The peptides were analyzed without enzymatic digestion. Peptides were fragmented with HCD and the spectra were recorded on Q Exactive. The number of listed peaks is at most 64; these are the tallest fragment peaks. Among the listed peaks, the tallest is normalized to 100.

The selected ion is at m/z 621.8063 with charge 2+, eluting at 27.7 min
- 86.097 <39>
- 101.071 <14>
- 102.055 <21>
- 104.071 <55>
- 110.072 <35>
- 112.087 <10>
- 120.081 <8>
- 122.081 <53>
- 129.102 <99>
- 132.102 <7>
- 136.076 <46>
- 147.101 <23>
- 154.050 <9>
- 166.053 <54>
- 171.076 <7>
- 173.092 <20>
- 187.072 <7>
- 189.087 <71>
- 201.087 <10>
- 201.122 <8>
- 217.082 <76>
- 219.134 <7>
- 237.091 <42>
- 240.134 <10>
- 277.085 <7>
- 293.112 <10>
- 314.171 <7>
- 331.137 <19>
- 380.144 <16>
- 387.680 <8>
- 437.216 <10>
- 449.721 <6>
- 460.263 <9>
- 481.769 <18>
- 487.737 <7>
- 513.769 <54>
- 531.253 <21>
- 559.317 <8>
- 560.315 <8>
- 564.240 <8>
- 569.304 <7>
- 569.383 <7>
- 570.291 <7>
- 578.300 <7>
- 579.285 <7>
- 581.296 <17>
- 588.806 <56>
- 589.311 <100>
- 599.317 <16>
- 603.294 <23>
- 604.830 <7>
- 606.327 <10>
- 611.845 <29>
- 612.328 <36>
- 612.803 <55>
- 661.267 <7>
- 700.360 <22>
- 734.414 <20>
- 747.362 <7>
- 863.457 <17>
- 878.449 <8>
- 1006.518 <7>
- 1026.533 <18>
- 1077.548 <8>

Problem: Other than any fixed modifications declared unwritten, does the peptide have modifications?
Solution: Yes, record oxidation on M10.

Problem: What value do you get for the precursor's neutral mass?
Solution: Neutral mass: 1241.598 Da; formula: (m/z − 1.00728) × 2.

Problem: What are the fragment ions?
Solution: {"166.053": "y1 +M(+15.99)", "237.091": "y2 +A", "606.327": "y5 +KLQ", "734.414": "y6 +K", "863.457": "y7 +E", "1026.533": "y8 +Y", "513.769": "y8²⁺", "578.300": "y9²⁺ +E", "217.082": "b2 +SE", "380.144": "b3 +Y", "878.449": "b7", "1006.518": "b8 +Q", "1077.548": "b9 +A", "173.092": "y2-CH4SO", "589.311": "y5-NH3", "481.769": "y8-CH4SO²⁺", "747.362": "b6-H2O", "189.087": "a2", "612.803": "precursor-H2O²⁺", "293.112": "int(EY)", "86.097": "Imm-L/I", "101.071": "Imm-Q", "102.055": "Imm-E", "136.076": "Imm-Y"}

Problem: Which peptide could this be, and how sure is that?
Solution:
1. SEYEKKLQAM(+15.99) (secure, 99%)

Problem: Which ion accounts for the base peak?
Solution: m/z 589.311: y5-NH3, the last 5 residues (KLQAM), charge 1+ after loss of ammonia.

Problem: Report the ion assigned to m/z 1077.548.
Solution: m/z 1077.548, ion b9, the first 9 residues (SEYEKKLQA), charge 1+.

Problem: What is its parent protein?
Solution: Kinesin-like protein KIF21A (KIF21A, Q7Z4S6), residues 719 to 728.